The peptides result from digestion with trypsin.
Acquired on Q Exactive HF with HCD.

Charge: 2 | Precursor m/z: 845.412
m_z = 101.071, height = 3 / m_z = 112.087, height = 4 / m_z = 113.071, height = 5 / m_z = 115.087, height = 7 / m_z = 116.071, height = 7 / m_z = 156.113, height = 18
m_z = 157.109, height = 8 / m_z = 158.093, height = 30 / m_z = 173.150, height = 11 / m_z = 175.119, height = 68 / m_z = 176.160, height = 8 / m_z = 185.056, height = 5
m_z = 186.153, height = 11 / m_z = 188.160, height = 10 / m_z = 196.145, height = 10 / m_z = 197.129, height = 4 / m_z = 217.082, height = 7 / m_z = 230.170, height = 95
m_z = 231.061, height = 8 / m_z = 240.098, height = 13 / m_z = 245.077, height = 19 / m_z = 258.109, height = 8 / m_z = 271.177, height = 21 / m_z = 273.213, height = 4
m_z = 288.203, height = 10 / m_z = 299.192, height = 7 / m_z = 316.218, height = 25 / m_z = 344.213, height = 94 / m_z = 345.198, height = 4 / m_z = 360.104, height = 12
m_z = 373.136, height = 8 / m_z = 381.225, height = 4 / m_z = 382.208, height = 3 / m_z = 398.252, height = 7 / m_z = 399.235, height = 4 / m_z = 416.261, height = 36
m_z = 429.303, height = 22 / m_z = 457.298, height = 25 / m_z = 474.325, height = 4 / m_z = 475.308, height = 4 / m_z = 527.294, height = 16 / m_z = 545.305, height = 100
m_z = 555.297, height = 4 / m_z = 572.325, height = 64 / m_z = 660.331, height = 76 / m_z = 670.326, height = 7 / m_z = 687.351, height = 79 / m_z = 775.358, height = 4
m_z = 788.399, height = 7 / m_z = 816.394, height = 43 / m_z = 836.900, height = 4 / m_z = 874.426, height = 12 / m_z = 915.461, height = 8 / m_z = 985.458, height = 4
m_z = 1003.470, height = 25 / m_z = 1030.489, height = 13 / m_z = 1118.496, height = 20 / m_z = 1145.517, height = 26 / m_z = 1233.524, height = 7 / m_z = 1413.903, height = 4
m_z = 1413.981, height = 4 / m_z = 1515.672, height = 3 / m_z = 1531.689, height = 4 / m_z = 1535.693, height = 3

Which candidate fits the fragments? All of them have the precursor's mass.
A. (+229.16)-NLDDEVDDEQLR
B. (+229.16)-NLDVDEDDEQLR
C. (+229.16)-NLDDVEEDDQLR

The answer is (+229.16)-NLDDEVDDEQLR, option A.

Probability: 99%
What each peak is: immonium Q at 101.07, immonium R-NH3 at 112.09, y1-H2O at 157.11, y1-NH3 at 158.09, y1 at 175.12, int DE-CO at 217.08, tag ion at 230.17, int DD at 231.06, int EQ-H2O at 240.10, int DE at 245.08, int EQ at 258.11, y2-NH3 at 271.18, y2 at 288.20, a1 at 316.22, b1 at 344.21, int DDE at 360.10, int DEQ at 373.14, y3-H2O at 398.25, y3-NH3 at 399.24, y3 at 416.26, a2 at 429.30, b2 at 457.30, y4-H2O at 527.29, y4 at 545.31, b3-NH3 at 555.30, b3 at 572.33, y5 at 660.33, b4-NH3 at 670.33, b4 at 687.35, y6 at 775.36, a5 at 788.40, b5 at 816.39, precursor-NH3^2+ at 836.90, y7 at 874.43, b6 at 915.46, y8-H2O at 985.46, y8 at 1003.47, b7 at 1030.49, y9 at 1118.50, b8 at 1145.52, y10 at 1233.52